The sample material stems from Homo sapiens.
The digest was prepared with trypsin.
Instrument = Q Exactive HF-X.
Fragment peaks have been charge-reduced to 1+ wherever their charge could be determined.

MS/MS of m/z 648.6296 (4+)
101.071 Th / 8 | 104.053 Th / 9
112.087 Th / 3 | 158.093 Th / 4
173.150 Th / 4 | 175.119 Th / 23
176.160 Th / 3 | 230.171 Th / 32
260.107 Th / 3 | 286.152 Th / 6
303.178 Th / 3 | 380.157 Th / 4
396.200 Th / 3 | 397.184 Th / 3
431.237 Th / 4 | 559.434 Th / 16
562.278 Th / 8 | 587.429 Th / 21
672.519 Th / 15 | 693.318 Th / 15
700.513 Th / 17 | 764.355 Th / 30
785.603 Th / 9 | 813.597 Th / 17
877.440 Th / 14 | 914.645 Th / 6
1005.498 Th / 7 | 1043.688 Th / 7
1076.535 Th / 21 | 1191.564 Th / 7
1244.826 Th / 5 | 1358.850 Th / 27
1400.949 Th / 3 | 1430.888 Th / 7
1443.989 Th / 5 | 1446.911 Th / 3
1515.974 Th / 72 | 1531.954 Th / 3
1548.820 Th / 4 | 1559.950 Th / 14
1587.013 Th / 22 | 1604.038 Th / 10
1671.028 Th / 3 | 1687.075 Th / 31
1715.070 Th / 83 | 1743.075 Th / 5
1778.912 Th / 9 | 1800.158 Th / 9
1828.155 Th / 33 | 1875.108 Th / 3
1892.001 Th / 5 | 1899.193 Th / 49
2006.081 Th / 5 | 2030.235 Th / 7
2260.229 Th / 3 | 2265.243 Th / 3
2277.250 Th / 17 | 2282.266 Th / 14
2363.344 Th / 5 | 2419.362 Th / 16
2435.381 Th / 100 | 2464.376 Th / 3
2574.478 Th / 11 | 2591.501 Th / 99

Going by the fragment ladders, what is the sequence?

Precursor neutral mass is 2590.489 Da (m/z 648.6296, charge state 4+).

Take water plus a proton (19.018) as the start and read the y series from the C-terminus:
y1 175.119: +156.101 = R
y2 303.178: +128.059 = Q
y3 431.237: +128.059 = Q
y4 562.278: +131.041 = M
y5 693.318: +131.040 = M
y6 764.355: +71.037 = A
y7 877.440: +113.085 = L/I
y8 1005.498: +128.058 = Q
y9 1076.535: +71.037 = A
y10 1191.564: +115.029 = D
y11 1548.820: +357.256 = K(+229.16)
y13 1778.912: +230.092 = possibly E + T, or M + V
y14 1892.001: +113.089 = L/I
The whole peptide (MH+) lies 699.50 above the last y ion, matching possibly K(+229.16) + L/I, after taking off the terminal +229.16

Reading from the N-terminal end, the b series starts at a proton (1.007):
b1 587.429: +586.422 = K(+229.16) with the terminal +229.16
b2 700.513: +113.084 = L/I
b3 813.597: +113.084 = L/I
b4 914.645: +101.048 = T
b5 1043.688: +129.043 = E
b6 1400.949: +357.261 = K(+229.16)
b7 1515.974: +115.025 = D
b8 1587.013: +71.039 = A
b9 1715.070: +128.057 = Q
b10 1828.155: +113.085 = L/I
b11 1899.193: +71.038 = A
b12 2030.235: +131.042 = M

The matching peptide is (tmt)-K(tmt)LLTEK(tmt)DAQIAMMQQR; 2590.491 Da is its calculated mass. The steps do not tell L from I, so the letters chosen there are not shown by the ladders.

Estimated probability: 99%
Peak annotations: 101.071 (immonium Q), 104.053 (immonium M), 112.087 (immonium R-NH3), 158.093 (y1-NH3), 175.119 (y1), 230.171 (whole tag), 260.107 (internal MQ), 286.152 (y2-NH3), 303.178 (y2), 431.237 (y3), 559.434 (a1), 562.278 (y4), 587.429 (b1), 672.519 (a2), 693.318 (y5), 700.513 (b2), 764.355 (y6), 785.603 (a3), 813.597 (b3), 877.440 (y7), 914.645 (b4), 1005.498 (y8), 1043.688 (b5), 1076.535 (y9), 1191.564 (y10), 1400.949 (b6), 1515.974 (b7), 1548.820 (y11), 1587.013 (b8), 1687.075 (a9), 1715.070 (b9), 1778.912 (y13), 1800.158 (a10), 1828.155 (b10), 1892.001 (y14), 1899.193 (b11), 2030.235 (b12), 2591.501 (precursor)